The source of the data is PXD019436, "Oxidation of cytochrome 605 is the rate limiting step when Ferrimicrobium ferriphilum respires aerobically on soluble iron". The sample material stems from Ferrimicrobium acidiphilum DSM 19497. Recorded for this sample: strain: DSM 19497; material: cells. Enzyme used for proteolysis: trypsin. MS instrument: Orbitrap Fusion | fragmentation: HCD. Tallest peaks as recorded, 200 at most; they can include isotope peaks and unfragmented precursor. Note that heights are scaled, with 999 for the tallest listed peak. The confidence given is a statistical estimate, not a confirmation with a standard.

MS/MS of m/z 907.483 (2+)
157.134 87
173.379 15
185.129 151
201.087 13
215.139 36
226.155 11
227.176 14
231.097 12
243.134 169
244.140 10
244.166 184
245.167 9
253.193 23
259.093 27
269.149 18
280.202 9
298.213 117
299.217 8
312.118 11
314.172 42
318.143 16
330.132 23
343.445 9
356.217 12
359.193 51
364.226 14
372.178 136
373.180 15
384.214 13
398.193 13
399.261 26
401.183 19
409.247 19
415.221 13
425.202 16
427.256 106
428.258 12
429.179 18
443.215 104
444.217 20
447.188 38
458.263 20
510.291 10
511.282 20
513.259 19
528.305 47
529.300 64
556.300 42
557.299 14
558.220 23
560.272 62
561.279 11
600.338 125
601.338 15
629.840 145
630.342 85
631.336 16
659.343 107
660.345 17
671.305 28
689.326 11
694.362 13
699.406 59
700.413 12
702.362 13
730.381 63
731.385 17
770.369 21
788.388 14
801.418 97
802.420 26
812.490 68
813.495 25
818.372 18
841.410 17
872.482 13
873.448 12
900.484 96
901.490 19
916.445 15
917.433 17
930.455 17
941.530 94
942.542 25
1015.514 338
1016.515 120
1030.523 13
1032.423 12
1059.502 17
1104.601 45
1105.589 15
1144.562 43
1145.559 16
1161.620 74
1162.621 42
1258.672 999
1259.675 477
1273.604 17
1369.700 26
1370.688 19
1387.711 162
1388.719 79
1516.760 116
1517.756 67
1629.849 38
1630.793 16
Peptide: AILEEPGYELVAAVDPK, probability 99%
Elemental formula: C83H132N18O27
Theoretical neutral mass: 1812.9509 Da
Backbone bonds with an ion: 14 of 16
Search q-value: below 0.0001
Precursor neutral mass: 1812.951 Da
Matched peaks: y2 (244.17), y3 (359.19), y4 (458.26), y5 (529.30), y6 (600.34), y7 (699.41), y8 (812.49), y9 (941.53), y10 (1104.60), y11 (1161.62), y12 (1258.67), y12++ (629.84), y13 (1387.71), y13++ (694.36), y14 (1516.76), y15 (1629.85), b2 (185.13), b3 (298.21), b4 (427.26), b5 (556.30), y2-H2O (226.16), y13-H2O (1369.70), b3-H2O (280.20), b4-H2O (409.25), a2 (157.13), a4 (399.26), a5 (528.31), int LE-CO (215.14), int IL (227.18), int EE-CO (231.10), int LE (243.13), int EE (259.09), int ILE (356.22), int LEE (372.18), int EPGY (447.19), int PGYEL (560.27), int PGYELV (659.34), int LE isotope (244.14), y2 isotope (245.17), b3 isotope (299.22), int LEE isotope (373.18), b4 isotope (428.26), b5 isotope (557.30), int PGYEL isotope (561.28), y6 isotope (601.34), y12++ isotope (630.34), int PGYELV isotope (660.35), y7 isotope (700.41), y8 isotope (813.50), y11 isotope (1162.62), y12 isotope (1259.68), y13 isotope (1388.72), y14 isotope (1517.76)